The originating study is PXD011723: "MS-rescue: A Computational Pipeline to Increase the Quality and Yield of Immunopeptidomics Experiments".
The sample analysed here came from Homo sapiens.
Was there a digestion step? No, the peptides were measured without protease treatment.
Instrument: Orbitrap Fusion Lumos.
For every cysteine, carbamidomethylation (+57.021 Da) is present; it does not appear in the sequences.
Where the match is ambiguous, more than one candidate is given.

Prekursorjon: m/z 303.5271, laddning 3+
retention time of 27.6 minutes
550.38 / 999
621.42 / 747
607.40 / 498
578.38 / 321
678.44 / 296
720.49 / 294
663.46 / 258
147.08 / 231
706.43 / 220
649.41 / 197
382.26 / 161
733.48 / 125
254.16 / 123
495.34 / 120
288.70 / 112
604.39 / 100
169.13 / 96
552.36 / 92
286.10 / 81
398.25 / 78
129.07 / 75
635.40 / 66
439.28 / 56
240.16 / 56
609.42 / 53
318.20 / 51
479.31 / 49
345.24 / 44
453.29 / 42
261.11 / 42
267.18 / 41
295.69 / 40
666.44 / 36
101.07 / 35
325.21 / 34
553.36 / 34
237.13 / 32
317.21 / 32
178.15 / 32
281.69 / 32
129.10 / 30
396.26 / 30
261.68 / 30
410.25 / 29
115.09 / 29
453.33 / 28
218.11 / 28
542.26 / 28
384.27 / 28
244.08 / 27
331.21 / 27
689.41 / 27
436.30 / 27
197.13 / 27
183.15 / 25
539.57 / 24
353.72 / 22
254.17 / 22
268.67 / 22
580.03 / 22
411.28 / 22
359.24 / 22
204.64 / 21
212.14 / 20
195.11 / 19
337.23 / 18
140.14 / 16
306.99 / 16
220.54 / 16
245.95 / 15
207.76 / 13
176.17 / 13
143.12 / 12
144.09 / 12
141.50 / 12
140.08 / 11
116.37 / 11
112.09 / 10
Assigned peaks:
* 254.16 = b(2)
* 382.26 = b(3)
* 479.31 = b(4)
* 240.16 = b(4)^2
* 578.38 = b(5)
* 649.41 = b(6)
* 325.21 = b(6)^2
* 706.43 = b(7)
* 353.72 = b(7)^2
* 237.13 = b(2)-17
* 689.41 = b(7)-17
* 550.38 = a(5)
* 621.42 = a(6)
* 678.44 = a(7)
* 112.09 = immonium R-17
Call: PRKPVAGAL
Estimated probability: 99%
Precursor error: -0.9 ppm
Bonds covered: 6 of 8
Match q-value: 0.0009
Protein match: COP9 signalosome complex subunit 8 (COPS8, Q99627)
Taxon: Homo sapiens
Precursor neutral mass: 907.559 Da
Order not shown by the fragments: P1-R2, A8-L9